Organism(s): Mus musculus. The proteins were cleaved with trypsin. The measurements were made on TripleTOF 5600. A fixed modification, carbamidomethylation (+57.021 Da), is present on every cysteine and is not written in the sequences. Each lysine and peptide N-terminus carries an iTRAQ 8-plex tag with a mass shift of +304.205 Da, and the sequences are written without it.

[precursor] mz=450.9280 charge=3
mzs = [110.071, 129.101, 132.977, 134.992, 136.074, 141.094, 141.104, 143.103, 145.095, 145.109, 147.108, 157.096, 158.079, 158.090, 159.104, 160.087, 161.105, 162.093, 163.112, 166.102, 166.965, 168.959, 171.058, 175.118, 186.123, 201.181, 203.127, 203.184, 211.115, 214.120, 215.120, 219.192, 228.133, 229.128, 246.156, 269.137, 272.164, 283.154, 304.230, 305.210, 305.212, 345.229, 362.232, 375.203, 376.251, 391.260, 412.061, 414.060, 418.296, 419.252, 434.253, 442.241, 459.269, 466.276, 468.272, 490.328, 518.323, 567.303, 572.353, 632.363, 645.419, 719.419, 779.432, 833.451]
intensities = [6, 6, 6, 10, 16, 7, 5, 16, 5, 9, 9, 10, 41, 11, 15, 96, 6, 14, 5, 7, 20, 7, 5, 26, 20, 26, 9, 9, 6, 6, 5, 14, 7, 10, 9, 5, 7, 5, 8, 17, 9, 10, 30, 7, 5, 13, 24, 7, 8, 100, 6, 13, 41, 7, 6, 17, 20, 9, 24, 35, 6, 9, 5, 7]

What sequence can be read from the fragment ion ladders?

At charge 3+, a precursor m/z of 450.9280 gives a neutral mass of 1349.762 Da.

y ladder from the C-terminus, baseline water + proton = 19.018:
y1 175.118: +156.100 = R
y2 246.156: +71.038 = A
y3 345.229: +99.073 = V
y4 459.269: +114.040 = N
y5 572.353: +113.084 = L/I
y6 719.419: +147.066 = F
y7 833.451: +114.032 = N
From the end of the y ladder to the whole peptide (MH+): 517.32 = possibly G + R, or N + V, after taking off the terminal +304.21

b series, read from the N-terminus, beginning at a proton (1.007):
b1 362.232: +361.225 = G with the terminal +304.21
b2 419.252: +57.020 = G
b3 518.323: +99.071 = V
b4 632.363: +114.040 = N
b5 779.432: +147.069 = F

Peptide matched to the spectrum: GGVNFLNVAR, computed mass 1349.772 Da. The ladders do not distinguish L from I.

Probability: 99%
Marked peaks:
175.118  y1
246.156  y2
345.229  y3
459.269  y4
572.353  y5
719.419  y6
833.451  y7
362.232  b1
419.252  b2
518.323  b3
632.363  b4
779.432  b5
158.090  y1-NH3
229.128  y2-NH3
442.241  y4-NH3
391.260  a2
490.328  a3
129.101  int(GV-CO)
157.096  int(GV)
186.123  int(VN-CO)
214.120  int(VN)
228.133  int(LN)
375.203  int(NFL)
305.212  cleaved tag